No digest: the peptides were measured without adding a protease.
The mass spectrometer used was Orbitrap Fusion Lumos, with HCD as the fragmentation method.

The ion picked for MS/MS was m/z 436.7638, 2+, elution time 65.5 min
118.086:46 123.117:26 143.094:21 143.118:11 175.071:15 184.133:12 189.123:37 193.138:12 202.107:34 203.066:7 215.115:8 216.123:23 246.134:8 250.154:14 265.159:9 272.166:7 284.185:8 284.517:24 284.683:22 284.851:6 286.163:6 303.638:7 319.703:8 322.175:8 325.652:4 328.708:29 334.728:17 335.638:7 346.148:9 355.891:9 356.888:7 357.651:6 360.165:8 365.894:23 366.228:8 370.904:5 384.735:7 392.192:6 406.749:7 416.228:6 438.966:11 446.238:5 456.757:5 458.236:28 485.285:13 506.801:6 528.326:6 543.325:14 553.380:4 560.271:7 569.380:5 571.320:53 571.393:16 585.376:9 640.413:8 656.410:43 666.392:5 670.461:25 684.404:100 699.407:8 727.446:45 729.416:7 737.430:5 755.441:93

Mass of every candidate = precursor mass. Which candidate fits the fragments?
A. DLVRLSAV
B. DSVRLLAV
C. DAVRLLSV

Selected: B, DSVRLLAV.

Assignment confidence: 0.99
What each peak is: y1+ 118.086, y2+ 189.123, y5+ 571.393, y6+ 670.461, b2+ 203.066, b4+ 458.236, b5+ 571.320, b5++ 286.163, b6+ 684.404, b7+ 755.441, b6-H2O+ 666.392, b7-H2O+ 737.430, a2+ 175.071, a5+ 543.325, a6+ 656.410, a7+ 727.446